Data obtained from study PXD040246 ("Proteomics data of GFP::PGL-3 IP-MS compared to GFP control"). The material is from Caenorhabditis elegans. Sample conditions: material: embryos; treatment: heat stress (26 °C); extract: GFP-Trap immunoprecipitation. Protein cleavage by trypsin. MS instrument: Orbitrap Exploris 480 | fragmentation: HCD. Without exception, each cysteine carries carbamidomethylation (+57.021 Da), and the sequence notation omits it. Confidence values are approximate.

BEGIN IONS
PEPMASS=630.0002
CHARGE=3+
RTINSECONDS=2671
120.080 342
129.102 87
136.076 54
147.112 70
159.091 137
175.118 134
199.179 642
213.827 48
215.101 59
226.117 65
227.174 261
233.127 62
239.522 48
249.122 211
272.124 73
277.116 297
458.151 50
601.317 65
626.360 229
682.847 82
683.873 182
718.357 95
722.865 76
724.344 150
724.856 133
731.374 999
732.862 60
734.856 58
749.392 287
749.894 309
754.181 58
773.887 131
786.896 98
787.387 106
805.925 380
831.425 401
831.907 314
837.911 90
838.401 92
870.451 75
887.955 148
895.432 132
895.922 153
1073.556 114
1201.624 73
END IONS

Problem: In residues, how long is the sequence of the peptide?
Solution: It contains 15 residues.

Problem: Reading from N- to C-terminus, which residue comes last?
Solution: Arginine, symbol R.

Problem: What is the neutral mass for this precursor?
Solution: From (m/z − 1.00728) × 3 we get 1886.979 Da.

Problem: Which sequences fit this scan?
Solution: ILAEPYQNKLEEVWR
Probability: 90%

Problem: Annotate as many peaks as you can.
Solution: 175.12: y1 | 831.43: y6 | 1201.62: y9 | 601.32: y9^2 | 682.85: y10^2 | 731.37: y11^2 | 887.96: y14^2 | 227.17: b2 | 722.87: y11-NH3^2 | 786.90: y12-H2O^2 | 787.39: y12-NH3^2 | 199.18: a2 | 136.08: imm Y | 159.09: imm W

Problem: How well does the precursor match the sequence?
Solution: Computed m/z 630.0036, giving -5.4 ppm error.

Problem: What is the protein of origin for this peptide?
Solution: Transmembrane GTPase fzo-1 (fzo-1, Q23424), residues 514 to 528.